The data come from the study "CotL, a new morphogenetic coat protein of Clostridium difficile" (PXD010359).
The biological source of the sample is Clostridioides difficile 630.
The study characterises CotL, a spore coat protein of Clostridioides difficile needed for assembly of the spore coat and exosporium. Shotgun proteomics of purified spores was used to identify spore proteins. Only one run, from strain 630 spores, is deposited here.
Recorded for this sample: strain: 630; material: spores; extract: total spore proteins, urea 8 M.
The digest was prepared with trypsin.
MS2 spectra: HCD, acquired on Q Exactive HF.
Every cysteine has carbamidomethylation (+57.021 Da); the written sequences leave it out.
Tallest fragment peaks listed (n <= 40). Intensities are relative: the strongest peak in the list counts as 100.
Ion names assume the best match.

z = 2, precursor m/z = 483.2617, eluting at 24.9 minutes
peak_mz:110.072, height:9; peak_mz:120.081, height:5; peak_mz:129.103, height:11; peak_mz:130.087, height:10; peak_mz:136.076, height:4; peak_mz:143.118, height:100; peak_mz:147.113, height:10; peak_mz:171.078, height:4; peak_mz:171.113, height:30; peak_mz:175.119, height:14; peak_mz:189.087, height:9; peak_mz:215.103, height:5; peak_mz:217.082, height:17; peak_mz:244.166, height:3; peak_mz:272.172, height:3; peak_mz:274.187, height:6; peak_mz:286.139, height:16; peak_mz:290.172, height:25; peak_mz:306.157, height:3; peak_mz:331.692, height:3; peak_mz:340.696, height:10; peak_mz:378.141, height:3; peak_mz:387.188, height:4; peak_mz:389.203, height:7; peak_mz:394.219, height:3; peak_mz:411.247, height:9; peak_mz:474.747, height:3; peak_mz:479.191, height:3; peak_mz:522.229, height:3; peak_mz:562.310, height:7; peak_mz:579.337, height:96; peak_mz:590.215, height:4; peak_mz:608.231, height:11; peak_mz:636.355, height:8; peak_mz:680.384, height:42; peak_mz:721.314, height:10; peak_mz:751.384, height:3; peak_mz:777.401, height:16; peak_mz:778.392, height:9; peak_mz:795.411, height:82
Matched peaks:
* 175.119 = y1+ +R
* 274.187 = y2+ +V
* 411.247 = y3+ +H
* 579.337 = y5+ +PA
* 290.172 = y5++
* 680.384 = y6+ +T
* 340.696 = y6++
* 795.411 = y7+ +D
* 171.113 = b2+ +AV
* 286.139 = b3+ +D
* 387.188 = b4+ +T
* 394.219 = y3-NH3+
* 562.310 = y5-NH3+
* 331.692 = y6-H2O++
* 777.401 = y7-H2O+
* 778.392 = y7-NH3+
* 389.203 = y7-H2O++
* 143.118 = a2+
* 474.747 = prec-NH3++
* 189.087 = DT-CO internal
* 215.103 = VD internal
* 217.082 = DT internal
* 306.157 = PAH internal
* 110.072 = immonium H
Ranking:
- AVDTPAHVR [99%]
Intensity explained: 85%; Protein: Ferredoxin/flavodoxin oxidoreductase,beta subunit (CD630_01170, Q18CK7); Order not shown by the fragments: A1-V2, P5-A6